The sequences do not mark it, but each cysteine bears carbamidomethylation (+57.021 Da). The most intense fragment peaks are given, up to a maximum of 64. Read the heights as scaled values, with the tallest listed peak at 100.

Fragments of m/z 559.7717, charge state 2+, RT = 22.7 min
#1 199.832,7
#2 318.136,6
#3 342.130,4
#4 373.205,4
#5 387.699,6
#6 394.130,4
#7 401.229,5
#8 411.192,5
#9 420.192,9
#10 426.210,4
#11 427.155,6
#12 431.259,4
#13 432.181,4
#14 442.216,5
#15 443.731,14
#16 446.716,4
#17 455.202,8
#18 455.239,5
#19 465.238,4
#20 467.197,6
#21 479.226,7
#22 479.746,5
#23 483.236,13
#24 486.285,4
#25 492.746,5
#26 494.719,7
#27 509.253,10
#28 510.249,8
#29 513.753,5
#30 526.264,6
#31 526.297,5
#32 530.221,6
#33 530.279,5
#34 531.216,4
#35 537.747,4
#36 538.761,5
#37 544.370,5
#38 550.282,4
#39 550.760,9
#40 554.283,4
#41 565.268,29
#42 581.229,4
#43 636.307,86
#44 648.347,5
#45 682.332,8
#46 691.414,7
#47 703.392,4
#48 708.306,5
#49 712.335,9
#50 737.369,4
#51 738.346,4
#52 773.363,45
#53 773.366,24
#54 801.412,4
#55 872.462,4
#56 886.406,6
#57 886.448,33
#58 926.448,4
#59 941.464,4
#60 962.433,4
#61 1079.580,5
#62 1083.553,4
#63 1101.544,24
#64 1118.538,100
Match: TMLHAQFDR
Conf.: 99%
Other contenders: none found
Mods: none | Molecular formula: C48H75N15O14S | Error: -4.5 ppm | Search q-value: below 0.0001 | Protein match: Citrate synthase (CCNA_01983, A0A0H3C985) | Protein positions: 111-119 | Measured neutral mass: 1117.529 Da | Cleavage: one end was not made by the enzyme | Stretches of unproven order: F7-R9
Fragment matches:
mz,ion
565.268,y4
636.307,y5
773.366,y6
886.448,y7
443.731,y7^2
509.253,y8^2
483.236,b4
682.332,b6
455.239,a4
1118.538,prec

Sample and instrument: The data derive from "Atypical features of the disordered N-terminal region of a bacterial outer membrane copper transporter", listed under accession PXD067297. The material is from Caulobacter vibrioides NA1000. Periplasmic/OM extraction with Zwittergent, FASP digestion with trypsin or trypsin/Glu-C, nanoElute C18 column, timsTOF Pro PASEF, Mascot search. Enzyme: trypsin. The spectra were recorded on timsTOF Pro.